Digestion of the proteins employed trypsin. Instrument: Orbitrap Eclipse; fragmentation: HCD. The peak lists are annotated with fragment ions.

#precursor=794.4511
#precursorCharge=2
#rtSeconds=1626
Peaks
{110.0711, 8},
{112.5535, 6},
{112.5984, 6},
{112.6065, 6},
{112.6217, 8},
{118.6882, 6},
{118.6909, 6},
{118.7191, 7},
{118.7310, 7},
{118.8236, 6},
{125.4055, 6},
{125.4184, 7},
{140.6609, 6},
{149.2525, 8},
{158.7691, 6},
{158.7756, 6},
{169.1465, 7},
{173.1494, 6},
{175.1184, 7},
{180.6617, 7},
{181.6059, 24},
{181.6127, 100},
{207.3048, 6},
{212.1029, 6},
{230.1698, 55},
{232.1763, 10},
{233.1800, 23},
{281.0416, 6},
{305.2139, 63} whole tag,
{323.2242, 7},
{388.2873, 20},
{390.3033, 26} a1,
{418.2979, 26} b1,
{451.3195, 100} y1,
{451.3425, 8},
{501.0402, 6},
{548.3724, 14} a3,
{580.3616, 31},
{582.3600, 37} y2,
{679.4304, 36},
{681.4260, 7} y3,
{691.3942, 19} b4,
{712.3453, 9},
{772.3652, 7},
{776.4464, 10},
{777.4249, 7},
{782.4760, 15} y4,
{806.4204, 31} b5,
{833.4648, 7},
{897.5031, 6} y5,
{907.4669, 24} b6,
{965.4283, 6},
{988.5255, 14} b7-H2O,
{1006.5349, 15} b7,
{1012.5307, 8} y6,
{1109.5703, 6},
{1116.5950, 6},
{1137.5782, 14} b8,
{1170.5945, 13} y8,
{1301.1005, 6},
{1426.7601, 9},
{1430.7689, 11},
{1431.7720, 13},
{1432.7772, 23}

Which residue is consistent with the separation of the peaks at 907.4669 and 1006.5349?
Gap 99.0680: valine (V), residue mass 99.0684.

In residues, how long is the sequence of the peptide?
Its length is 9 residues.

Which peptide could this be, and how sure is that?
(tmtpro)-LGTDDTVMK(tmtpro)
Certainty: 0.99
Alternatives: n/a

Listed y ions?
y1, y2, y3, y4, y5, y6 and y8.

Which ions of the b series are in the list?
b1, b4, b5, b6, b7 and b8.